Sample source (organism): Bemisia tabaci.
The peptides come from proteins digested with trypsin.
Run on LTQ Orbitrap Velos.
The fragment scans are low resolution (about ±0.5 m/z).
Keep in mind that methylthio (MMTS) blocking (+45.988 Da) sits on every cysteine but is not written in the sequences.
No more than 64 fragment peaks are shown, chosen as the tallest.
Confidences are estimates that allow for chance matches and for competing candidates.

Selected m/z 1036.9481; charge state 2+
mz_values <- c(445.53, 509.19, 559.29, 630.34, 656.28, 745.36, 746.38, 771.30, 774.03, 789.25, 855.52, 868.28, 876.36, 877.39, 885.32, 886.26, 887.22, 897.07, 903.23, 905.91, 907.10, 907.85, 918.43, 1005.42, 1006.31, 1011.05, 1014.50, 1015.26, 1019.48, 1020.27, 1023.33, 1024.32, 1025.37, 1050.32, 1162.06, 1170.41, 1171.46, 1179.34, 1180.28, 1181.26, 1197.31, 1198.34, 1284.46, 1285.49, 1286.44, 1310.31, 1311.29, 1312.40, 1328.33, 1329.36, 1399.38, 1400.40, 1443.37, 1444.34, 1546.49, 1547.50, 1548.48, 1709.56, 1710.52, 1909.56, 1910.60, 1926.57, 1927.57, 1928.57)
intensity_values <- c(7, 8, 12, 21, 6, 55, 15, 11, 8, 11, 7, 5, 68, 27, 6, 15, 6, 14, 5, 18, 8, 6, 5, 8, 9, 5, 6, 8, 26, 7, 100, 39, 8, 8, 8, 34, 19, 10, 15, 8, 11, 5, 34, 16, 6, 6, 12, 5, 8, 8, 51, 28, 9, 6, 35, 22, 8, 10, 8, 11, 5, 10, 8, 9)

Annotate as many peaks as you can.
m/z 509.19: b(4)-H2O
m/z 559.29: y(5)
m/z 630.34: y(6)
m/z 656.28: b(5)-H2O
m/z 745.36: y(7)
m/z 746.38: y(7) isotope
m/z 771.30: b(6)-H2O
m/z 774.03: y(13)²⁺
m/z 789.25: b(6)
m/z 855.52: y(14)²⁺
m/z 876.36: y(8)
m/z 877.39: y(8) isotope
m/z 885.32: b(7)-H2O
m/z 886.26: b(7)-NH3
m/z 887.22: b(7)-NH3 isotope
m/z 897.07: y(15)-H2O²⁺
m/z 903.23: b(7)
m/z 905.91: y(15)²⁺
m/z 1005.42: y(9)-H2O
m/z 1006.31: y(9)-NH3
m/z 1023.33: y(9)
m/z 1024.32: y(9) isotope
m/z 1050.32: b(8)
m/z 1170.41: y(10)
m/z 1171.46: y(10) isotope
m/z 1179.34: b(9)-H2O
m/z 1180.28: b(9)-NH3
m/z 1181.26: b(9)-NH3 isotope
m/z 1197.31: b(9)
m/z 1198.34: b(9) isotope
m/z 1284.46: y(11)
m/z 1285.49: y(11) isotope
m/z 1310.31: b(10)-H2O
m/z 1311.29: b(10)-NH3
m/z 1312.40: b(10)-NH3 isotope
m/z 1328.33: b(10)
m/z 1329.36: b(10) isotope
m/z 1399.38: y(12)
m/z 1400.40: y(12) isotope
m/z 1443.37: b(11)
m/z 1444.34: b(11) isotope
m/z 1546.49: y(13)
m/z 1547.50: y(13) isotope
m/z 1709.56: y(14)
m/z 1710.52: y(14) isotope
m/z 1909.56: b(16)-NH3
m/z 1910.60: b(16)-NH3 isotope
m/z 1926.57: b(16)
m/z 1927.57: b(16) isotope

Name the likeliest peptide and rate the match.
MMTYFDNFFMDANNAIK
Confidence in the match: near certain, 99%
Also possible: none

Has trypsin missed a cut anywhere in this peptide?
Missed sites: 0.

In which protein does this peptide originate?
Hexamerin (A0A2D0YV46), residues 558 to 574; it is shared, with other genes numbering 1.